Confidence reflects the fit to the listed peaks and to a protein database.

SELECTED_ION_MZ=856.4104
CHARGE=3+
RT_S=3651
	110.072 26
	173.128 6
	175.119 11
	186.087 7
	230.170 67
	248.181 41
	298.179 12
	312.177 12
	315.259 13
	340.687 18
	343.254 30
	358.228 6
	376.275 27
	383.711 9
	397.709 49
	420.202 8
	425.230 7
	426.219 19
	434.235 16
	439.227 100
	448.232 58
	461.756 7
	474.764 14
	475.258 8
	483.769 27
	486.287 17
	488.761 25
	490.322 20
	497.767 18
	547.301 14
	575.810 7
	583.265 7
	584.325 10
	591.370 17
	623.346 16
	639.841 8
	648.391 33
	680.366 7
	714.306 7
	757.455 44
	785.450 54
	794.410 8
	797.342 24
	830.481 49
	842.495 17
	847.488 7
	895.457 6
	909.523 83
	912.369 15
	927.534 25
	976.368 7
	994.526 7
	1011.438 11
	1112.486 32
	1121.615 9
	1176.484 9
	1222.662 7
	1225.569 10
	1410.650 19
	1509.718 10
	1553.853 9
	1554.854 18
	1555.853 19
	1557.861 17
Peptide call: [+229.1629]-QQHGNTVVGQITVDM[+15.9949]MYGGMR, probability 85%; else [+229.1629]-QQHGNTVVGQITVDMM[+15.9949]YGGMR, probability 10%
Same sequence; the site is what is uncertain.
PTMs: a TMT 6/10/11-plex tag on the N-terminus and oxidation on M15 | Molecular formula: C104[13C]4H176N31[15N]O34S3 | Monoisotopic mass: 2566.2293 Da | Error: -7.8 ppm | Share of listed intensity explained: 49% | Bond coverage: 16 of 20 | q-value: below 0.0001 | Source protein: Citrate synthase (CS, F6XMS1) | Protein positions: 53-73 | Organism: Equus caballus | Neutral mass: 2566.209 Da | Order taken from the database: T12-V13, D14-M15, G18-M20
Ions assigned, taking the likeliest candidate: 439.23 b6-18^2; 230.17 whole tag; 448.23 b6^2; 397.71 b5^2; 1112.49 y10-64; 110.07 imm. H; 488.76 b7-18^2; 797.34 y7-64; 1410.65 y13-64; 340.69 b4^2; 497.77 b7^2; 486.29 b2; 623.35 b3; 912.37 y8-64; 547.30 b8^2; 312.18 b3^2; 175.12 y1; 1011.44 y9-64; 1225.57 y11-64; 1509.72 y14-64; 1176.48 y10; 420.20 y4; 639.84 b10^2; 794.41 b5; 575.81 b9^2; 583.27 y5; 994.53 b7; 680.37 b4; 714.31 y6; 976.37 y8; 358.23 b1; 895.46 b6

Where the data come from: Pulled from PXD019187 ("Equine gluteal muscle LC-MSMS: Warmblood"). Organism(s): Equus caballus. Experimental condition: strain: Warmblood; material: gluteus medius muscle; mixed groups: myofibrillar myopathy and control horses in one TMT10 set; extract: RIPA buffer protein extract, tryptic peptides. Cleavage enzyme: trypsin. Data acquired on Q Exactive HF.